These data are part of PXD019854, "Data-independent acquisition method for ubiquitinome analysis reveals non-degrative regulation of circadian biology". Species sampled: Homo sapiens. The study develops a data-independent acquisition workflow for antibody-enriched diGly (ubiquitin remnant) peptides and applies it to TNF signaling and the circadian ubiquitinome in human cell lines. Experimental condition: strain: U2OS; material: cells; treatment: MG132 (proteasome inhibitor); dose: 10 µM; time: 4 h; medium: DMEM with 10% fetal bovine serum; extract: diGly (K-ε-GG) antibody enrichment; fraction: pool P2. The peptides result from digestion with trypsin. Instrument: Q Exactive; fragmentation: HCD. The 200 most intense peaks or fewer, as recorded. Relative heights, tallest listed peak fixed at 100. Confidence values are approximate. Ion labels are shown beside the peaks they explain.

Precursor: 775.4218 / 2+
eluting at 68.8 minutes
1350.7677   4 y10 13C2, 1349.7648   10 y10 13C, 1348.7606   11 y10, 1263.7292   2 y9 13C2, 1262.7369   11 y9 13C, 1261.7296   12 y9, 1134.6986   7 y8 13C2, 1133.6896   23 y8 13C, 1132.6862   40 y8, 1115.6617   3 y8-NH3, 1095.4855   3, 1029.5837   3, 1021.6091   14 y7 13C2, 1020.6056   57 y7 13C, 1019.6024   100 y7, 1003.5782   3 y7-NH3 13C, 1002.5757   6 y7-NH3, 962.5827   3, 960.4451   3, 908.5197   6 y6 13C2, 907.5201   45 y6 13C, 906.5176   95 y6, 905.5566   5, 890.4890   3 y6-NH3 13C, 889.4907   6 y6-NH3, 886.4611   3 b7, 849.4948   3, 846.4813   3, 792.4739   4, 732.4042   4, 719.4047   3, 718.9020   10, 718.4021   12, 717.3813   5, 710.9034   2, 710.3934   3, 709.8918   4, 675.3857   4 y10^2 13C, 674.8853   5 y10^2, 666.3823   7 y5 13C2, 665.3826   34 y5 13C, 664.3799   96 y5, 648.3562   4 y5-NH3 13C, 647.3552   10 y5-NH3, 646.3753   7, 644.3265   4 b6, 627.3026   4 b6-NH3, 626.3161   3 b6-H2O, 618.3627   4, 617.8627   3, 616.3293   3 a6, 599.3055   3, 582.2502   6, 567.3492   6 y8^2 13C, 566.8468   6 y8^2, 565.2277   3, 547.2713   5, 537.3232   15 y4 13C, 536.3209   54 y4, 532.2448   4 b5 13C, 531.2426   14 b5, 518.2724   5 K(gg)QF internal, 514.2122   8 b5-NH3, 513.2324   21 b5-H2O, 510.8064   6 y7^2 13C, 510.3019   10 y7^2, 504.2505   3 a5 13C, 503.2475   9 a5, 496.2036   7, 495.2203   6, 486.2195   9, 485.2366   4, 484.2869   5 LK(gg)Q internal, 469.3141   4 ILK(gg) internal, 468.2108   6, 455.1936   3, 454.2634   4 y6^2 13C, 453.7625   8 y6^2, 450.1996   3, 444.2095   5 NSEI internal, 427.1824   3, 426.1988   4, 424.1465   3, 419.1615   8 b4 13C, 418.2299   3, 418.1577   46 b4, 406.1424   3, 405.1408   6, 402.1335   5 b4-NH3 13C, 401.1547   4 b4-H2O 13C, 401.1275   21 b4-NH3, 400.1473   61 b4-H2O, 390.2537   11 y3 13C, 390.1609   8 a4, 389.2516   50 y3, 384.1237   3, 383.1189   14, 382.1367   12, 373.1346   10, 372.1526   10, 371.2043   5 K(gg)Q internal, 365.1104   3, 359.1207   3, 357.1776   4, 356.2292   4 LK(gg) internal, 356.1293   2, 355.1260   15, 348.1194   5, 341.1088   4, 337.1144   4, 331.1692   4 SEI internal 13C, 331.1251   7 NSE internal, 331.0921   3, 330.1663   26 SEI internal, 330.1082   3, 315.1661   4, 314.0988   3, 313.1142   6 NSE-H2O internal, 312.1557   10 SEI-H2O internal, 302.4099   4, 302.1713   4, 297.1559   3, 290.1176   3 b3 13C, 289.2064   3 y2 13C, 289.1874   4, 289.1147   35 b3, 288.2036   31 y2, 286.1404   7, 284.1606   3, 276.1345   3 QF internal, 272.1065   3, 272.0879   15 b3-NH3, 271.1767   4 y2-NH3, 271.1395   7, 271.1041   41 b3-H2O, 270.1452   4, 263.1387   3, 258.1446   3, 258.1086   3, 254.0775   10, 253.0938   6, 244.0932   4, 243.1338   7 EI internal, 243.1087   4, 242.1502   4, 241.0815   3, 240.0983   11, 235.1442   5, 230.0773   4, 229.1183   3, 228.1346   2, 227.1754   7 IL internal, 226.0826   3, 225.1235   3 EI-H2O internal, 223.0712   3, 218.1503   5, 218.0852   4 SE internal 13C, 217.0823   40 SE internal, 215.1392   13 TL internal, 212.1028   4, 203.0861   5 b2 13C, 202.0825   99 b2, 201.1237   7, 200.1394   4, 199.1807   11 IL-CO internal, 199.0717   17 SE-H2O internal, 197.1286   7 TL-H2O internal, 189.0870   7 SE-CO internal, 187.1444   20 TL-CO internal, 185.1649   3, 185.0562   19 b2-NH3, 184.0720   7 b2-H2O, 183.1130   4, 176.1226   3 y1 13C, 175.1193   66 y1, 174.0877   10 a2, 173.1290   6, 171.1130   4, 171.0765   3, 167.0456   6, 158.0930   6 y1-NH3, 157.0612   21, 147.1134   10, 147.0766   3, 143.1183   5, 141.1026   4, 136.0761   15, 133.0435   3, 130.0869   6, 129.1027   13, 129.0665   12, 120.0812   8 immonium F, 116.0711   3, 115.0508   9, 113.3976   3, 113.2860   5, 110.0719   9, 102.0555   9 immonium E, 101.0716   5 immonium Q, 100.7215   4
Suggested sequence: SNSEILK(gg)QFTLR
Posterior probability: 0.99
Runners-up: none found
Mods: a diglycine remnant of ubiquitin on K7 | Calculated mass: 1548.8260 Da | Precursor mass error: +2.0 ppm | Intensity explained: 75% | Bonds covered: 10 of 11 | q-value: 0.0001 | Protein match: NFX1-type zinc finger-containing protein 1 (ZNFX1, Q9P2E3) | Location: 684-695